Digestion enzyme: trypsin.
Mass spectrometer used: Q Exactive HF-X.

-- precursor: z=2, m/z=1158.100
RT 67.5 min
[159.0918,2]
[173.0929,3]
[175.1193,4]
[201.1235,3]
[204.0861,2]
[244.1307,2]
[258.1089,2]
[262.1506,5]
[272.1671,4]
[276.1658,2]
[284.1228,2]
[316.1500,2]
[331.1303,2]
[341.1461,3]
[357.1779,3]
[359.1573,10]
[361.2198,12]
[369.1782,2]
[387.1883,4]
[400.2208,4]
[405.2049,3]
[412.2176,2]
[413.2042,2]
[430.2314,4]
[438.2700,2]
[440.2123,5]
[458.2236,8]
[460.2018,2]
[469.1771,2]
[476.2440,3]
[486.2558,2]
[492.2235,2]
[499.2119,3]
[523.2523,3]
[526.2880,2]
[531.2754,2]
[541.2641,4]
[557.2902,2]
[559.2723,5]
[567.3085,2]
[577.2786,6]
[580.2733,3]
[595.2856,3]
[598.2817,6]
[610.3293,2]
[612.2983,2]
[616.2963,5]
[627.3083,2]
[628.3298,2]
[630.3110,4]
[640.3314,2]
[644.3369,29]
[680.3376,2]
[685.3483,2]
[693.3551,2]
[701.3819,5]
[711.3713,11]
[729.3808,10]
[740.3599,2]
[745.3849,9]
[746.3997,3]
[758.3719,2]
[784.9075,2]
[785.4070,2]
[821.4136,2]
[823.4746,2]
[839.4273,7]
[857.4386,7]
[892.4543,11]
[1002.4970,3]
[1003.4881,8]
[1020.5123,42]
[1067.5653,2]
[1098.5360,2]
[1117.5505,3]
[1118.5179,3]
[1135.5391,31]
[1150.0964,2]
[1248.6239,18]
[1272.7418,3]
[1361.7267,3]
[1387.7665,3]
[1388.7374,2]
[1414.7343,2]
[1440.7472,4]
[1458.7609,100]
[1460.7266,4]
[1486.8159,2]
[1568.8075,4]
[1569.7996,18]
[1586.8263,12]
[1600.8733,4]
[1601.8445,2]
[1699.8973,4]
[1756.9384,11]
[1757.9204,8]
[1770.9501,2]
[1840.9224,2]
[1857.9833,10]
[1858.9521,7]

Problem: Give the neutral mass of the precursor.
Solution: Result 2314.185 Da; calc: (m/z − 1.00728) × 2.

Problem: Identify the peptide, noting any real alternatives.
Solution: TAADVTGLQPILN(deam)QFTPAN(deam)VSR
ID confidence: almost certain
Close rivals: none

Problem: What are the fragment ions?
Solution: 173.0929 (b2) | 175.1193 (y1) | 201.1235 (VT internal) | 244.1307 (b3) | 258.1089 (AAD internal) | 262.1506 (y2) | 284.1228 (PAN(deam) internal) | 316.1500 (DVT internal) | 341.1461 (b4-18) | 357.1779 (LN(deam)Q internal) | 359.1573 (b4) | 361.2198 (y3) | 387.1883 (ADVT internal) | 400.2208 (TGLQ internal) | 430.2314 (a5) | 440.2123 (b5-18) | 458.2236 (b5) | 476.2440 (y4) | 531.2754 (a6) | 541.2641 (b6-18) | 559.2723 (b6) | 598.2817 (b7-18) | 616.2963 (b7) | 627.3083 (y6-17) | 644.3369 (y6) | 701.3819 (a8) | 711.3713 (b8-18) | 729.3808 (b8) | 745.3849 (y7) | 784.9075 (y14-18(2+)) | 785.4070 (y14-17(2+)) | 839.4273 (b9-18) | 857.4386 (b9) | 892.4543 (y8) | 1002.4970 (y9-18) | 1003.4881 (y9-17) | 1020.5123 (y9) | 1067.5653 (b11) | 1118.5179 (y10-17) | 1135.5391 (y10) | 1248.6239 (y11) | 1361.7267 (y12) | 1440.7472 (y13-18) | 1458.7609 (y13) | 1568.8075 (y14-18) | 1569.7996 (y14-17) | 1586.8263 (y14) | 1699.8973 (y15) | 1756.9384 (y16) | 1840.9224 (y17-17) | 1857.9833 (y17)

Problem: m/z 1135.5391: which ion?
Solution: At m/z 1135.5391 the ion is y10, which denotes the last 10 residues (NQFTPANVSR), charge 1+.